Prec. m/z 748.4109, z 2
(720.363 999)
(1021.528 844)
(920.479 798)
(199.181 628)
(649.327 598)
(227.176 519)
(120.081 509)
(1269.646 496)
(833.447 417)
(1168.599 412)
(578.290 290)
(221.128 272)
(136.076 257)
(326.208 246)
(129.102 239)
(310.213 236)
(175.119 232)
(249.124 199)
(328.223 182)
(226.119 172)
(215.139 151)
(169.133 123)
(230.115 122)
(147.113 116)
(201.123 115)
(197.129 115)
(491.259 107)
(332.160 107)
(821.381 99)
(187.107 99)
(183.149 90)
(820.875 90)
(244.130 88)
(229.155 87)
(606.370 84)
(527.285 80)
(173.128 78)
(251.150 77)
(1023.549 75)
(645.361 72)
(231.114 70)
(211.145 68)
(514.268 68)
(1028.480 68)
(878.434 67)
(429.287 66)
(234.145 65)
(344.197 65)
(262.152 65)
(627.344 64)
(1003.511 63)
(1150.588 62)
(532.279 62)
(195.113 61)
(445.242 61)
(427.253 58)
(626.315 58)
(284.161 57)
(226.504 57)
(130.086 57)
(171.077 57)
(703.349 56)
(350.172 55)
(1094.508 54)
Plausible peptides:
1. LLTFTSLAASTQSR - 99%
PTMs: none | Formula: C65H110N18O22 | Mass error: +2.0 ppm | Matched intensity: 74% | Stretches of unproven order: T11-Q12
Assigned peaks:
- y(1), 175.119
- y(2), 262.152
- y(4), 491.259
- y(5), 578.290
- y(6), 649.327
- y(7), 720.363
- y(8), 833.447
- y(9), 920.479
- y(10), 1021.528
- y(11), 1168.599
- y(12), 1269.646
- b(2), 227.176
- b(3), 328.223
- y(10)-H2O, 1003.511
- y(11)-H2O, 1150.588
- y(12)-H2O^2+, 626.315
- b(3)-H2O, 310.213
- b(6)-H2O, 645.361
- a(2), 199.181
- SL-CO internal, 173.128
- LT-H2O internal, 197.129
- SL internal, 201.123
- LT internal, 215.139
- TF-CO internal, 221.128
- TQ internal, 230.115
- TF-H2O internal, 231.114
- TF internal, 249.124
- TFT-H2O internal, 332.160
- TFT internal, 350.172
- immonium F, 120.081

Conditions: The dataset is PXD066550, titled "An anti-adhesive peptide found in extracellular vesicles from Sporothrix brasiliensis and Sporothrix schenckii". The sample derives from Sporothrix sp. The digest was prepared with trypsin. Spectra from Orbitrap Exploris 480, fragmentation method HCD.